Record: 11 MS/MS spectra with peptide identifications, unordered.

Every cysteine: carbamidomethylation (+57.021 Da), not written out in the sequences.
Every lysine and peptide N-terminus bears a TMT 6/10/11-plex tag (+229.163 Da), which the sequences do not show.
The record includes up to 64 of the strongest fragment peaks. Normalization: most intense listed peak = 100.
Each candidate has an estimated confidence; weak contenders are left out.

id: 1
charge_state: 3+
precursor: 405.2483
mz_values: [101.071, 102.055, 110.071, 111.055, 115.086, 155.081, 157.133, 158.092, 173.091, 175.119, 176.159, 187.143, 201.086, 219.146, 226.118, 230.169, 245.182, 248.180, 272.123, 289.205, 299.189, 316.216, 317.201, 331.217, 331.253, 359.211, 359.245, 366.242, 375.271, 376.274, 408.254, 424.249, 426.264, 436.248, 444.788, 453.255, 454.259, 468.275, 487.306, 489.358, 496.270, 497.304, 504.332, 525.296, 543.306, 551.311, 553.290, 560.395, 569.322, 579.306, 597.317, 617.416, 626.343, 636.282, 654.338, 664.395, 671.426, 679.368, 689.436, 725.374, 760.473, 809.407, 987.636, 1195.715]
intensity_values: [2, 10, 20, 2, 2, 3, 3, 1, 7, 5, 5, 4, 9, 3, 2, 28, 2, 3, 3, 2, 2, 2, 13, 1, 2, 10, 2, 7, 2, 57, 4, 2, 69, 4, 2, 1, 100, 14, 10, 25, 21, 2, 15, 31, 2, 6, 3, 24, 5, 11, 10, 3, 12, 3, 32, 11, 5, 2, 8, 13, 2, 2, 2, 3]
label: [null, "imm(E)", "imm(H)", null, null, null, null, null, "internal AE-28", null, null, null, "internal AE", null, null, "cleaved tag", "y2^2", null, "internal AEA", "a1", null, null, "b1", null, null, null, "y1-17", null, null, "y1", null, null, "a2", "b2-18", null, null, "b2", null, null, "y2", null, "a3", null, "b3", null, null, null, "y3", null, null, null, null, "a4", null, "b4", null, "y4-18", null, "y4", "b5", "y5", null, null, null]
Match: SHAEALK
Confidence: 99%
Also possible: none close
Precursor mass error: -0.1 ppm | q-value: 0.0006

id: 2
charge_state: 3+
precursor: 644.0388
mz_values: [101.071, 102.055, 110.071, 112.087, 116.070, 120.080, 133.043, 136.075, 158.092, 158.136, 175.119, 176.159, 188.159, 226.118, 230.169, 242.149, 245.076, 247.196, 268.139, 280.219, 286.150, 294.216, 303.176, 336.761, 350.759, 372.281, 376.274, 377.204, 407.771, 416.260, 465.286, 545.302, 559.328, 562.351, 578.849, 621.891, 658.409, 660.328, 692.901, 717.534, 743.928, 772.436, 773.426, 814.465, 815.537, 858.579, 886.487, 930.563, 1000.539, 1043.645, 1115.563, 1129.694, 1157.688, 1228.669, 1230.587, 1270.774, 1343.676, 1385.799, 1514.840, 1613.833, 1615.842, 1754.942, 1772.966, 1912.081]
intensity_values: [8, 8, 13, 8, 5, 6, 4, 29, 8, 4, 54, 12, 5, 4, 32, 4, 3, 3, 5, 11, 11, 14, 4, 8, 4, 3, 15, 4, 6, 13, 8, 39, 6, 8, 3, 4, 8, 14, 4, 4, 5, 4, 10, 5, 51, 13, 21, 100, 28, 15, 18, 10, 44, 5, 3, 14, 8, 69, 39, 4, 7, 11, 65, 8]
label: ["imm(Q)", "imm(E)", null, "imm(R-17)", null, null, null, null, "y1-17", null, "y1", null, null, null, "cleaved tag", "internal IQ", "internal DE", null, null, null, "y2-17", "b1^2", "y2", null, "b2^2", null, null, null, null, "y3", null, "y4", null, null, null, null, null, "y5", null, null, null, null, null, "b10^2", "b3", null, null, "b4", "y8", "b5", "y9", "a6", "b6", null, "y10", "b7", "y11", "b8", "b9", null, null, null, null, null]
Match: KLDDLNLDEIQR
Confidence: 99%
Also possible: none close
Precursor mass error: +0.5 ppm | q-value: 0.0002

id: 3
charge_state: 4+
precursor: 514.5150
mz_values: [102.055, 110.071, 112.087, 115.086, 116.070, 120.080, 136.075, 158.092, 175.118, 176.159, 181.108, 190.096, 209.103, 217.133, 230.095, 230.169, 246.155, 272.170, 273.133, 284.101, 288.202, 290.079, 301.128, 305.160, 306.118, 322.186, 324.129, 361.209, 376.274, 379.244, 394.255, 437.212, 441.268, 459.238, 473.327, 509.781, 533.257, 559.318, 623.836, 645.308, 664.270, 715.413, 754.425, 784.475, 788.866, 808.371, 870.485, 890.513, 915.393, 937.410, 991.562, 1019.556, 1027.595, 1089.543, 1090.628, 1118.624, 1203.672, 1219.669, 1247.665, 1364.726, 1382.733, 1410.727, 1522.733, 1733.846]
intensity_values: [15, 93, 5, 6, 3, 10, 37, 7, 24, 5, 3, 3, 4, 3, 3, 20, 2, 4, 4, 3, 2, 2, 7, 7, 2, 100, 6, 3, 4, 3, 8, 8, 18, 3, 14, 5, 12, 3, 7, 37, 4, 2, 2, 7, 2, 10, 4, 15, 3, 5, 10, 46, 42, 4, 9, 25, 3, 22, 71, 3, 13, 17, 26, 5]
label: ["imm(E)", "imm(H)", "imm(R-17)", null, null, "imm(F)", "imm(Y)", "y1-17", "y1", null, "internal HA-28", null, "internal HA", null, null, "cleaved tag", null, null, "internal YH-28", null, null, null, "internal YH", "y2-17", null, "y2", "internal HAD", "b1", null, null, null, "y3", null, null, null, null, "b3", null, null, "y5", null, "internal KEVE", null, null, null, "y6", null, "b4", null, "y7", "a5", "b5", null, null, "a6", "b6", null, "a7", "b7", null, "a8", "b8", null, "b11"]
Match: MGDKEVEYHADFR
Confidence: 99%
Also possible: none close
Precursor mass error: +0.6 ppm | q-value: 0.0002

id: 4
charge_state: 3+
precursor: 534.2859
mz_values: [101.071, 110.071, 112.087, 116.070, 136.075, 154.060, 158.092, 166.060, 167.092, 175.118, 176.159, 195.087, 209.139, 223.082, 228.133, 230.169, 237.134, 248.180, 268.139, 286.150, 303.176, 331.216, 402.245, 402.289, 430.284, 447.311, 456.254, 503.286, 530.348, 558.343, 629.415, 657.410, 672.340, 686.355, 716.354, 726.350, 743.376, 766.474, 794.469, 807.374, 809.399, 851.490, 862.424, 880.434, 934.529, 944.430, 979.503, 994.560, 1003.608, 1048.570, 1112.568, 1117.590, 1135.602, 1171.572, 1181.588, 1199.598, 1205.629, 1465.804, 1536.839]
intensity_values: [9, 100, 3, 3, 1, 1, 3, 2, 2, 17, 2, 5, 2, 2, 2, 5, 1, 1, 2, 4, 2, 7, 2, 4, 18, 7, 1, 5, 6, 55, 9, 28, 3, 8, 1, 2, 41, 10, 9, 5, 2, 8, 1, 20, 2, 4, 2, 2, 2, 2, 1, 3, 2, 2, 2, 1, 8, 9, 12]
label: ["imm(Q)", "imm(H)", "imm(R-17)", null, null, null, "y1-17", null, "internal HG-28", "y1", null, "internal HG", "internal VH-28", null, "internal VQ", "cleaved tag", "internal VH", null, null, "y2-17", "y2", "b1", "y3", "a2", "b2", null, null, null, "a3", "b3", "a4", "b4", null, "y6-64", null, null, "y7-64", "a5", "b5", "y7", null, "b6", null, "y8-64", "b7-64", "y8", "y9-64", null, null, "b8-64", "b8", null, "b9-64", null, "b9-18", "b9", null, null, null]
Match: TVQVHGM[Oxidation]NSVQR
Confidence: 99%
Also possible: none close
Precursor mass error: +0.3 ppm | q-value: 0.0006

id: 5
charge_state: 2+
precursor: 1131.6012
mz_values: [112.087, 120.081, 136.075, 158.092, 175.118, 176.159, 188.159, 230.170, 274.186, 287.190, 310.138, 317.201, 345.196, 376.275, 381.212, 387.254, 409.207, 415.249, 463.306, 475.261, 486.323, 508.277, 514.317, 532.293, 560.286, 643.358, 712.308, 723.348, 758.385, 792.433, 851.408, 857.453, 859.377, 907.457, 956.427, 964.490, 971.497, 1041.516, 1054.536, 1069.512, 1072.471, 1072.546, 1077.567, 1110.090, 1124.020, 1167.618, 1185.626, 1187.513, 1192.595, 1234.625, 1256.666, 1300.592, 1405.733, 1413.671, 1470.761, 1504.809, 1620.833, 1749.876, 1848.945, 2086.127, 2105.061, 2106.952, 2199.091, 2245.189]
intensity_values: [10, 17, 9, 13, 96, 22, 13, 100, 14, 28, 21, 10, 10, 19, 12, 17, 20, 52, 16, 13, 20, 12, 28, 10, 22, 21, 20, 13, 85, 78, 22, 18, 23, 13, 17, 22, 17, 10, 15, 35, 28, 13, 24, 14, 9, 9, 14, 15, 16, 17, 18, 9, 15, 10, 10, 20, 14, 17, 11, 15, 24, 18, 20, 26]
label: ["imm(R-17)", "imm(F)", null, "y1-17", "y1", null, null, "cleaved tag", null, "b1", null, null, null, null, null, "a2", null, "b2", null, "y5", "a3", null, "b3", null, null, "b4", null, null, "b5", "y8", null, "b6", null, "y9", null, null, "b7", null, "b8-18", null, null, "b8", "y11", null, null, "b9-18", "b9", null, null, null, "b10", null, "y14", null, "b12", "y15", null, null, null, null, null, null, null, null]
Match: GQVEDVNTLAVDFAVATGAR
Confidence: 99%
Also possible: none close
Precursor mass error: +1.1 ppm | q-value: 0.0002

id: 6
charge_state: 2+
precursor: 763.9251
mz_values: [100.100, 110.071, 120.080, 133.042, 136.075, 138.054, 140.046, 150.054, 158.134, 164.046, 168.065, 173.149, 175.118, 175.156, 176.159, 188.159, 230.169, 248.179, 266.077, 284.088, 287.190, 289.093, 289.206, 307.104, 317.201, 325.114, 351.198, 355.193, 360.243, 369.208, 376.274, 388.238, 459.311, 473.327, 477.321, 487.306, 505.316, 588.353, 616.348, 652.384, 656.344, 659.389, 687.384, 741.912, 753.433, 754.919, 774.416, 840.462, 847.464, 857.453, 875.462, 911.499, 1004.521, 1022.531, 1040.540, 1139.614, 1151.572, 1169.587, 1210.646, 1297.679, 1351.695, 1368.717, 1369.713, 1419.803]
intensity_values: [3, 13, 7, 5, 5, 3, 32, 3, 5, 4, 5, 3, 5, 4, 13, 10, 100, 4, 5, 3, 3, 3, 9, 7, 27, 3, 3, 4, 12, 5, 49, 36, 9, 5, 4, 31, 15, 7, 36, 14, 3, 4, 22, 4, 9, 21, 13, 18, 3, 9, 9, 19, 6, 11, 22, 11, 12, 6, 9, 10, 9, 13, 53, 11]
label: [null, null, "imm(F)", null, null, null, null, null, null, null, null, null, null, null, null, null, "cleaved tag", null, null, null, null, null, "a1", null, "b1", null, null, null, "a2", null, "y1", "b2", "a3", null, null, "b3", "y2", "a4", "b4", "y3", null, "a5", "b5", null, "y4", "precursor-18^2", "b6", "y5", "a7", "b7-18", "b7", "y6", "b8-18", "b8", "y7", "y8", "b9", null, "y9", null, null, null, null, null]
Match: SAVEASTFEK
Confidence: 99%
Also possible: none close
Precursor mass error: -2.4 ppm | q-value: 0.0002

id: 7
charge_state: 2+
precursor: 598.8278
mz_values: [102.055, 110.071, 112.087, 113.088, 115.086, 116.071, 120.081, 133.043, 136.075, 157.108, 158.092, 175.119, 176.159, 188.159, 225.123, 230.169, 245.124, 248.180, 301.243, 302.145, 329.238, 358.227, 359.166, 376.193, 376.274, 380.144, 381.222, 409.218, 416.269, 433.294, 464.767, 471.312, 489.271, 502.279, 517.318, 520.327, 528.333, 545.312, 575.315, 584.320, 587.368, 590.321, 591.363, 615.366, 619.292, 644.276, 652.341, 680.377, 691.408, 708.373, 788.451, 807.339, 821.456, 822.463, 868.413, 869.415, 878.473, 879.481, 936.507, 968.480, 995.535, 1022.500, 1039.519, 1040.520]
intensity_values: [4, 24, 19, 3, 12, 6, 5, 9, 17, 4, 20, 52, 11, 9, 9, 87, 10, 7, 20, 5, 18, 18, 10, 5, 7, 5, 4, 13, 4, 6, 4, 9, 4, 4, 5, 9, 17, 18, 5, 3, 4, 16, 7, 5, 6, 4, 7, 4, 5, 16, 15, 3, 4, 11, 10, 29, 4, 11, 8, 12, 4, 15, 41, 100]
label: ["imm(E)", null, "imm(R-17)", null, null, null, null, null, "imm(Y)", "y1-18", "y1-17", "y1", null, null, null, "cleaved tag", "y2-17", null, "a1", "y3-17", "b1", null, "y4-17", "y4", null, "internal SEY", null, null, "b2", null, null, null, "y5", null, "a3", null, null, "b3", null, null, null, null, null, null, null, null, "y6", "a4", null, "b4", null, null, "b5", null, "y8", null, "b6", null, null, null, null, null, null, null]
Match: VSEYLGGSR
Confidence: 99%
Also possible: none close
Precursor mass error: +0.9 ppm | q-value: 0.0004

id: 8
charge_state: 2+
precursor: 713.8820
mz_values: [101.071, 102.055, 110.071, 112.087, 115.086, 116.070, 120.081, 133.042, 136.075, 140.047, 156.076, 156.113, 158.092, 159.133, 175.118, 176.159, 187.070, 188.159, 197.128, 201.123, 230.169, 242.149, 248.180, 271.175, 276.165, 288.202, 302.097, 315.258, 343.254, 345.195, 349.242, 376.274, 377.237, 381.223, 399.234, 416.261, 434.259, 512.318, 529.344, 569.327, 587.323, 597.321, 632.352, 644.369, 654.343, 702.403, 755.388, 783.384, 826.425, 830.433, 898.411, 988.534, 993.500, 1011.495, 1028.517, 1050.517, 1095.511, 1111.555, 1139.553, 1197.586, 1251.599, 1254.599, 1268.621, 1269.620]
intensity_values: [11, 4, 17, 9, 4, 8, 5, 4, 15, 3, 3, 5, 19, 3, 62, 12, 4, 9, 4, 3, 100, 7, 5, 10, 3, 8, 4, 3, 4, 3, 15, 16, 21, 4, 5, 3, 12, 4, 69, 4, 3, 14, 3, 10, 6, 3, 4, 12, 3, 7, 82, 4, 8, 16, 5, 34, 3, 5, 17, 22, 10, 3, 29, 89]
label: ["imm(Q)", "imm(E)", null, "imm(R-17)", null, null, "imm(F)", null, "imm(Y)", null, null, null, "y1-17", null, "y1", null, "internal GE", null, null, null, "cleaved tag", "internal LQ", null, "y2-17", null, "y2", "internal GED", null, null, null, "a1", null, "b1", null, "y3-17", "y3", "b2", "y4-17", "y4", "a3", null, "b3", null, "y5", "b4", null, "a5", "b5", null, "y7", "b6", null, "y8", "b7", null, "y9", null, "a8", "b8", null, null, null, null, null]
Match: FGYGEDLQLR
Confidence: 99%
Also possible: none close
Precursor mass error: +2.8 ppm | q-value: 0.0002

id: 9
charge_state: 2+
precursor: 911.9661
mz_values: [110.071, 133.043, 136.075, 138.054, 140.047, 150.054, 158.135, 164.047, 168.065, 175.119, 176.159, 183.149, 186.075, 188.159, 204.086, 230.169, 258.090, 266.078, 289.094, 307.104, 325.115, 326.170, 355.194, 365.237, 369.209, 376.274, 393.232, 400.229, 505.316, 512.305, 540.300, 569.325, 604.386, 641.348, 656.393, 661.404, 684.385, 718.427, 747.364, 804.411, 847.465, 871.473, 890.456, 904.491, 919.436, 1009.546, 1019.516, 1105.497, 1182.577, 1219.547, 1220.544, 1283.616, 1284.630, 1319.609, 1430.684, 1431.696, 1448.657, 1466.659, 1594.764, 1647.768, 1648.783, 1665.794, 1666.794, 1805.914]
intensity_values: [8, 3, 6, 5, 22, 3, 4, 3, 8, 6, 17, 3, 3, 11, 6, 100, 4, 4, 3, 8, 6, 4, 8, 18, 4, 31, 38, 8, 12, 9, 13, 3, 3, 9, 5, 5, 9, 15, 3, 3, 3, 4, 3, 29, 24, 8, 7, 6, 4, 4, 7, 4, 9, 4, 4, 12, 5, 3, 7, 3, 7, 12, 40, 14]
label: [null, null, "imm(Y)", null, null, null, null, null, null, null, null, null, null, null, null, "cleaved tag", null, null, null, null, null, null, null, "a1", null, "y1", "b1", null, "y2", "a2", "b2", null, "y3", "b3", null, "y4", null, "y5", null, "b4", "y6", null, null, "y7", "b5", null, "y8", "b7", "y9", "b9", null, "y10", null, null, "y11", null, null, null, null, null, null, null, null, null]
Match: YFTYDGEGGVEK
Confidence: 99%
Also possible: none close
Precursor mass error: -0.8 ppm | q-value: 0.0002

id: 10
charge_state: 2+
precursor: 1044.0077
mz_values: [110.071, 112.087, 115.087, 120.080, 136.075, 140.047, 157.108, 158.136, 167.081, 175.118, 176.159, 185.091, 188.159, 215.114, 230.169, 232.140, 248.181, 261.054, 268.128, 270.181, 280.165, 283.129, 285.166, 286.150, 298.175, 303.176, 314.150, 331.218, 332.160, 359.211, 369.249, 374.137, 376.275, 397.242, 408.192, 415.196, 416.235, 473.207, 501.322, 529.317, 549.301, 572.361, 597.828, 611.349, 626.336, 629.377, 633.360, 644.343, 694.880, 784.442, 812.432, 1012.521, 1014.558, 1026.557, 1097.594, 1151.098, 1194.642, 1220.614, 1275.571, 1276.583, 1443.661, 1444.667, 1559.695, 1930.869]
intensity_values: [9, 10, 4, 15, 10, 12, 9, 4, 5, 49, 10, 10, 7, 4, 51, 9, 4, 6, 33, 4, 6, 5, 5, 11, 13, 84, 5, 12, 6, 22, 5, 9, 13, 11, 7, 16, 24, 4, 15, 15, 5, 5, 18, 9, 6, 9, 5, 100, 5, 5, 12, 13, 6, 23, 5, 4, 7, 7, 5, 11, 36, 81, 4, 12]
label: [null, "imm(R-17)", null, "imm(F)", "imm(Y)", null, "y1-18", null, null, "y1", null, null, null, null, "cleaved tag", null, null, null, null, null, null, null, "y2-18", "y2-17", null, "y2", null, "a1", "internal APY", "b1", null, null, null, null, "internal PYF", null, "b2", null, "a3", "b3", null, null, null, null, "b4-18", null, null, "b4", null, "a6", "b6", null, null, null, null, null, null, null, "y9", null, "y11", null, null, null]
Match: EGIDPAPYFWYTDQR
Confidence: 99%
Also possible: none close
Precursor mass error: +0.5 ppm | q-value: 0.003

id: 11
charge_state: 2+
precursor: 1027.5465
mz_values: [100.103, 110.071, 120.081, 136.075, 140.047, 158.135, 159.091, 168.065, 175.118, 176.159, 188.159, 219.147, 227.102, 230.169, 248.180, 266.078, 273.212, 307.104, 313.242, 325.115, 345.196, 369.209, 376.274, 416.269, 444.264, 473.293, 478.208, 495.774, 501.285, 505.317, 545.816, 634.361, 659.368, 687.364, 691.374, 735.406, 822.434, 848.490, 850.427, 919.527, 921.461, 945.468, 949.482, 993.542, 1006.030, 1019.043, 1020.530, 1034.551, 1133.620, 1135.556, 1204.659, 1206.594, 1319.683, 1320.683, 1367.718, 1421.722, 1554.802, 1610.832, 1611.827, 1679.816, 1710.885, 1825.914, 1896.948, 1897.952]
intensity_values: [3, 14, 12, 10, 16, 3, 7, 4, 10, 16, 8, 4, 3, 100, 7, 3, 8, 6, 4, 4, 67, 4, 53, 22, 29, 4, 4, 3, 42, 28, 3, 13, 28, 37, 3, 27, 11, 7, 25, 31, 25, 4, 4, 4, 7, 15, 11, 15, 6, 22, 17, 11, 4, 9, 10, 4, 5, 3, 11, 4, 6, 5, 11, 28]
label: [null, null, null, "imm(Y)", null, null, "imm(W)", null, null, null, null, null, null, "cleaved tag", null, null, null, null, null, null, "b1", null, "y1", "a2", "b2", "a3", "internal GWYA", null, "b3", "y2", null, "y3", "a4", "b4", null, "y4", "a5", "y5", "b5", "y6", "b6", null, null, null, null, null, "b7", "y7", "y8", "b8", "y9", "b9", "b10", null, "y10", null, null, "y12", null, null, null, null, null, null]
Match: DVGWYAVDAITEEK
Confidence: 99%
Also possible: none close
Precursor mass error: +0.5 ppm | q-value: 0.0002

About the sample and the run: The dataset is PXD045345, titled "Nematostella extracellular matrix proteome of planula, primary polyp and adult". Species of origin: Nematostella vectensis. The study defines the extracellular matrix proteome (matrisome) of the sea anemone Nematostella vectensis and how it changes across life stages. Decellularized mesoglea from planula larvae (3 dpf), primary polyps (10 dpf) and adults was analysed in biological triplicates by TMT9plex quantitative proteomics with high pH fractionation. The protein sample was treated with trypsin for digestion. Instrument = Q Exactive.